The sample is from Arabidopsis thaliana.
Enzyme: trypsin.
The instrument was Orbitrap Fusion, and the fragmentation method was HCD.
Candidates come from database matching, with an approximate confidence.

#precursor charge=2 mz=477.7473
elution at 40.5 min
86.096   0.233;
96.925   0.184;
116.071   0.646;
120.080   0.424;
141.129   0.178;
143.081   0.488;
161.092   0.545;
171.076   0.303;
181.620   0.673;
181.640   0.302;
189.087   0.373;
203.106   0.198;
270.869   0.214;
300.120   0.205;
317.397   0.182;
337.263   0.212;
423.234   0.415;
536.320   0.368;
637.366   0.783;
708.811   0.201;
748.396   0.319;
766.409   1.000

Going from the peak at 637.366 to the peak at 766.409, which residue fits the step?
The separation is 129.043, consistent with glutamate (E) at residue mass 129.043.

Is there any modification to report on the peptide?
No, there is none to report.

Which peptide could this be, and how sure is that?
STETLTFR (confident)

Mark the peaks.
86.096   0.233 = L/I immonium;
96.925   0.184 = none;
116.071   0.646 = none;
120.080   0.424 = F immonium;
141.129   0.178 = none;
143.081   0.488 = none;
161.092   0.545 = a2;
171.076   0.303 = b2-H2O;
181.620   0.673 = none;
181.640   0.302 = none;
189.087   0.373 = b2;
203.106   0.198 = none;
270.869   0.214 = none;
300.120   0.205 = b3-H2O;
317.397   0.182 = none;
337.263   0.212 = none;
423.234   0.415 = y3;
536.320   0.368 = y4;
637.366   0.783 = y5;
708.811   0.201 = none;
748.396   0.319 = y6-H2O;
766.409   1.000 = y6

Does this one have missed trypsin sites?
Missed sites: 0.

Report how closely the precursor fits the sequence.
The deviation from the calculated m/z of 477.7482 is -1.8 ppm.